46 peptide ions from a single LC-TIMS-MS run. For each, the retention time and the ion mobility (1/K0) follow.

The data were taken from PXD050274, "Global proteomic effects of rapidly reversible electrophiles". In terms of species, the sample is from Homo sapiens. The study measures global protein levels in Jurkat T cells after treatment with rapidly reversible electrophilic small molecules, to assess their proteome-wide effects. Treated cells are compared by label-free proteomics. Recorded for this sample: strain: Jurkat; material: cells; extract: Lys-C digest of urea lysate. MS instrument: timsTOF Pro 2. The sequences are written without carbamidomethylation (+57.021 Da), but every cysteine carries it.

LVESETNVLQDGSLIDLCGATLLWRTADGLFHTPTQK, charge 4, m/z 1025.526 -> 1/K0 1.161, RT 54.3 min
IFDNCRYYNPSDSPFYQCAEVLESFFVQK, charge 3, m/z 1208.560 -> 1/K0 1.092, RT 53.5 min
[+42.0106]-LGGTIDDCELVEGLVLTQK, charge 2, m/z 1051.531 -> 1/K0 1.190, RT 51.1 min
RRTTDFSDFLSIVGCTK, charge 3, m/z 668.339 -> 1/K0 0.864, RT 39.2 min
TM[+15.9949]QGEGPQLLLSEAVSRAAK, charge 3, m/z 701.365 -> 1/K0 0.979, RT 37.7 min
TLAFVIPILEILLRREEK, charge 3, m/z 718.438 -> 1/K0 0.920, RT 55.3 min
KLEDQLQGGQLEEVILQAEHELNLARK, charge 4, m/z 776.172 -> 1/K0 0.951, RT 46.8 min
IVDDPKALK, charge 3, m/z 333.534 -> 1/K0 0.708, RT 19.4 min
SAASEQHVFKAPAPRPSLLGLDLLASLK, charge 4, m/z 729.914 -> 1/K0 0.998, RT 42.5 min
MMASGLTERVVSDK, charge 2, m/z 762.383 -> 1/K0 1.056, RT 26.8 min
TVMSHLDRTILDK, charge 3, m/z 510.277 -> 1/K0 0.782, RT 27.5 min
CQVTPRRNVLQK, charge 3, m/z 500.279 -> 1/K0 0.746, RT 16.6 min
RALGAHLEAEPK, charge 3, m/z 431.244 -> 1/K0 0.808, RT 17.8 min
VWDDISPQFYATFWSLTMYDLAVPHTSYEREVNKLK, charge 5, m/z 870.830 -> 1/K0 1.005, RT 53.7 min
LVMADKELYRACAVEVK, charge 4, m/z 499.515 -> 1/K0 0.821, RT 28.6 min
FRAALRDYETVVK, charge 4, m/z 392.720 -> 1/K0 0.736, RT 26.8 min
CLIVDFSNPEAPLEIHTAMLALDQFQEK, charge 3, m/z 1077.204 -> 1/K0 1.053, RT 51.9 min
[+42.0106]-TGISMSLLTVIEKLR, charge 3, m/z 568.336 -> 1/K0 0.847, RT 31.8 min
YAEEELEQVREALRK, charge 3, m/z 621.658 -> 1/K0 0.856, RT 31.9 min
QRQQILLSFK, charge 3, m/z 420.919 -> 1/K0 0.769, RT 30.1 min
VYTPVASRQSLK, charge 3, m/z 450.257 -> 1/K0 0.744, RT 21.3 min
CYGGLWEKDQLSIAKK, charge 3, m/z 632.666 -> 1/K0 0.879, RT 37.8 min
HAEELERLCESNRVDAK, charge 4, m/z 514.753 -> 1/K0 0.783, RT 20.9 min
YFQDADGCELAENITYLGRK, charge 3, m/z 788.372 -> 1/K0 0.980, RT 37.0 min
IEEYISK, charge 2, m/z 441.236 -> 1/K0 0.816, RT 21.4 min
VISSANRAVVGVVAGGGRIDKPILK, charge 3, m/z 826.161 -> 1/K0 1.097, RT 29.4 min
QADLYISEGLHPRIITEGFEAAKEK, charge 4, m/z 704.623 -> 1/K0 0.946, RT 34.5 min
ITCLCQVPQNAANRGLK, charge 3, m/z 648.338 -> 1/K0 0.863, RT 26.0 min
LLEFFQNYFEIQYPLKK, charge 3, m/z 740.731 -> 1/K0 0.957, RT 47.9 min
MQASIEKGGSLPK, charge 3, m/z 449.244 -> 1/K0 0.775, RT 21.3 min
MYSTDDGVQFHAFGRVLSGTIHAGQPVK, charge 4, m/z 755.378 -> 1/K0 0.990, RT 35.3 min
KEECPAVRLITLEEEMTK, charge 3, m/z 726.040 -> 1/K0 0.944, RT 37.8 min
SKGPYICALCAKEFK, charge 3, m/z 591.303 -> 1/K0 0.878, RT 27.7 min
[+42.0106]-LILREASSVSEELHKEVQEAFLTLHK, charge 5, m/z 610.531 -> 1/K0 0.834, RT 54.7 min
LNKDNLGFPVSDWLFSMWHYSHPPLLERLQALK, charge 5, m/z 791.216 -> 1/K0 0.999, RT 51.3 min
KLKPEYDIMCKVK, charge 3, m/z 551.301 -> 1/K0 0.825, RT 23.6 min
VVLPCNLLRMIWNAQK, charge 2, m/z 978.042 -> 1/K0 1.175, RT 48.9 min
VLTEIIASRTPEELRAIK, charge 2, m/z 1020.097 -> 1/K0 1.212, RT 33.4 min
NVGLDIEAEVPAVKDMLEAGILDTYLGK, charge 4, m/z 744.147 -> 1/K0 0.974, RT 55.5 min
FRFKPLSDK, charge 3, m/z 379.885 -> 1/K0 0.711, RT 24.1 min
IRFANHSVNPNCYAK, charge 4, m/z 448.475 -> 1/K0 0.774, RT 23.1 min
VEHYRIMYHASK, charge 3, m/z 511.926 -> 1/K0 0.762, RT 18.4 min
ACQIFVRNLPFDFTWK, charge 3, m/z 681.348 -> 1/K0 0.875, RT 44.6 min
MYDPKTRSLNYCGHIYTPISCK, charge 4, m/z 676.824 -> 1/K0 0.940, RT 28.0 min
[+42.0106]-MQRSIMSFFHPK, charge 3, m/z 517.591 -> 1/K0 0.787, RT 41.0 min
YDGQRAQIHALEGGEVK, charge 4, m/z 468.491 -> 1/K0 0.810, RT 22.6 min